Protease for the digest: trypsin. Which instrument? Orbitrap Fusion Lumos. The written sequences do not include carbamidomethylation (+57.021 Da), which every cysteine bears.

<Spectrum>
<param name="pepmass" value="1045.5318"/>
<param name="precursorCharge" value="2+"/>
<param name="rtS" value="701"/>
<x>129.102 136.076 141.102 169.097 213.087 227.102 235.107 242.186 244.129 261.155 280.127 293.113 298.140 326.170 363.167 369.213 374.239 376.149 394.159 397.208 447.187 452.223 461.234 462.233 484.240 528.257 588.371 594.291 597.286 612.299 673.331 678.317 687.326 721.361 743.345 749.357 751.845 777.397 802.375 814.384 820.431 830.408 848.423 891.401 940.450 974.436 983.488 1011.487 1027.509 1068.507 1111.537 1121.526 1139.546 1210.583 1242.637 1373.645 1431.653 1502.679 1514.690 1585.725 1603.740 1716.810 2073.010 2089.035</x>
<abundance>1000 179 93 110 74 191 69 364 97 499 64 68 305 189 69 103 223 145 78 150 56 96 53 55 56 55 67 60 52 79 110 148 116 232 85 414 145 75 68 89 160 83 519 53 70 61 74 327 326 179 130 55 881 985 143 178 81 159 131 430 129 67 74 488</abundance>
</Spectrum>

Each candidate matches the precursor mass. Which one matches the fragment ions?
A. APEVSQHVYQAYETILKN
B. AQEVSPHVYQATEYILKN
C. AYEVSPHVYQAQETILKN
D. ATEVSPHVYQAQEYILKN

A fits best.

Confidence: 0.99
Explained peaks:
- imm. Y, 136.076
- a(2), 141.102
- b(2), 169.097
- int. PE, 227.102
- int. AY, 235.107
- int. LK, 242.186
- y(2)-17, 244.129
- y(2), 261.155
- b(3)-18, 280.127
- int. YE, 293.113
- b(3), 298.140
- int. PEV, 326.170
- int. YQA, 363.167
- a(4), 369.213
- y(3), 374.239
- int. YET-18, 376.149
- int. YET, 394.159
- b(4), 397.208
- int. VSQH, 452.223
- int. VYQA, 462.233
- b(5), 484.240
- int. QHVY, 528.257
- y(5), 588.371
- b(6)-18, 594.291
- b(11)-17^2, 597.286
- b(6), 612.299
- b(12)-18^2, 678.317
- b(12)^2, 687.326
- a(7), 721.361
- b(7), 749.357
- b(13)^2, 751.845
- b(14)^2, 802.375
- a(8), 820.431
- b(8)-18, 830.408
- b(8), 848.423
- a(9), 983.488
- b(9), 1011.487
- b(10)-18, 1121.526
- b(10), 1139.546
- b(11), 1210.583
- y(10), 1242.637
- b(12), 1373.645
- b(13), 1502.679
- b(14)-18, 1585.725
- b(14), 1603.740
- b(15), 1716.810